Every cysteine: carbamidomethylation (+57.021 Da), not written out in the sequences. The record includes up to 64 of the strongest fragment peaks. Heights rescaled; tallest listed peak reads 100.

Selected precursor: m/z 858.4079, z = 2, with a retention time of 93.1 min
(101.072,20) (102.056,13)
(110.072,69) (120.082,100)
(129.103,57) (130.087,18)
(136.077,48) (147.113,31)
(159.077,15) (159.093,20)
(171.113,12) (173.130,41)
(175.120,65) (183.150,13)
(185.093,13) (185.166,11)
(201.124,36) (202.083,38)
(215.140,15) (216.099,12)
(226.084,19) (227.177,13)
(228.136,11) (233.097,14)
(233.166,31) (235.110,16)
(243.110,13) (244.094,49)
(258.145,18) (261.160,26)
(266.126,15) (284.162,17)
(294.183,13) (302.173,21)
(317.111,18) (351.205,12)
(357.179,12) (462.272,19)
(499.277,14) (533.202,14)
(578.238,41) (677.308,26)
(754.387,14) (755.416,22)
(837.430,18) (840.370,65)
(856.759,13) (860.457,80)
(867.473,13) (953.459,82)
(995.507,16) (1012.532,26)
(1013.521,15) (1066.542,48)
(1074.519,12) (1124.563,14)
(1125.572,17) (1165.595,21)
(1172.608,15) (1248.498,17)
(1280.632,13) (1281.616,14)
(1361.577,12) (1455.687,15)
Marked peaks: y1 175.12; y5 578.24; y6 677.31; y7 840.37; y8 953.46; y9 1066.54; y11 1280.63; b2 235.11; b5-H2O 533.20; internal NSD 317.11; immonium E 102.06; immonium F 120.08; immonium Y 136.08
Plausible peptides: {"FSNSDVIIYVGCGER": 0.99}
Modifications: only the fixed ones
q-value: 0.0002
Protein: V-type proton ATPase catalytic subunit A (TFP1, Q5AJB1)
Protein positions: 273-287
Protein's organism: Candida albicans
Order taken from the database: F1-S2, N3-S4, D5-V6, G11-E14

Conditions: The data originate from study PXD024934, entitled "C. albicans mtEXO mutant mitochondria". This sample is of Candida albicans origin. Sample details: material: isolated mitochondria; extract: FASP trypsin digest. The digest was prepared with trypsin. The mass spectrometer used was LTQ Orbitrap Elite, with HCD as the fragmentation method.